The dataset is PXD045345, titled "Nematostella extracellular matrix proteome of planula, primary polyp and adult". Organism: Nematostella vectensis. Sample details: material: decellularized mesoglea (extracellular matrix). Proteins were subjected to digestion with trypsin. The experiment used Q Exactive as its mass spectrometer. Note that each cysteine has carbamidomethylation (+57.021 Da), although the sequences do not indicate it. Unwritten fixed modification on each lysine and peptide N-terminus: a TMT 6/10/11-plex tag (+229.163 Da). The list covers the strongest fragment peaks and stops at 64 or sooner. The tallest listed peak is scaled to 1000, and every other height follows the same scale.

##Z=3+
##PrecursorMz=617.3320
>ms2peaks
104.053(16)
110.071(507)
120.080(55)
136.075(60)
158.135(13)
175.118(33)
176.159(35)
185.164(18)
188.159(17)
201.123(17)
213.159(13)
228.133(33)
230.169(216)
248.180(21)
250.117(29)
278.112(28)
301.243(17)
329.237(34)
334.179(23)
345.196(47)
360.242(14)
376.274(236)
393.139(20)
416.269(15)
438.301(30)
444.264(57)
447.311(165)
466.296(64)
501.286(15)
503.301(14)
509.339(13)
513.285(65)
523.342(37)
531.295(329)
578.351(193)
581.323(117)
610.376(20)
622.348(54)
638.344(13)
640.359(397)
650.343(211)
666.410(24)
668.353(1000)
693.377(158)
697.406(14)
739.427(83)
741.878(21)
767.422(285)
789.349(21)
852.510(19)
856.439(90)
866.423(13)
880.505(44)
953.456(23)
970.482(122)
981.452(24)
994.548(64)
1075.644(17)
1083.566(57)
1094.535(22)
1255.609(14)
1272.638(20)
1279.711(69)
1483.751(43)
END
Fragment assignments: {"y1": 376.274, "y2": 447.311, "y3": 578.351, "y4": 693.377, "y5": 856.439, "y6": 970.482, "y7": 1083.566, "b1": 345.196, "b2": 444.264, "b3": 531.295, "b4": 668.353, "b5": 767.422, "b6": 880.505, "b7": 994.548, "b9": 1272.638, "y6-NH3": 953.456, "b3-H2O": 513.285, "b4-H2O": 650.343, "b9-NH3": 1255.609, "a2": 416.269, "a3": 503.301, "a4": 640.359, "a5": 739.427, "a6": 852.510, "internal VI-CO": 185.164, "internal VI": 213.159, "internal IN": 228.133, "internal NY-CO": 250.117, "internal NY": 278.112, "internal NYD": 393.139, "imm(M)": 104.053, "imm(H)": 110.071, "imm(Y)": 136.075, "cleaved tag": 230.169}
Proposed peptide: DVSHVINYDMAK
Confidence: almost certain
PTMs: only the fixed ones; Elemental formula: C76[13C]8H134N18[15N]2O24S; Theoretical neutral mass: 1848.9810 Da; Explained intensity: 84%; Protein: Probable ATP-dependent RNA helicase DDX23 (NEMVEDRAFT_v1g228991, A7RYA5); Position in protein: 689-700; Taxon: Nematostella vectensis; Neutral mass: 1848.974 Da; Residues the ladder does not order: none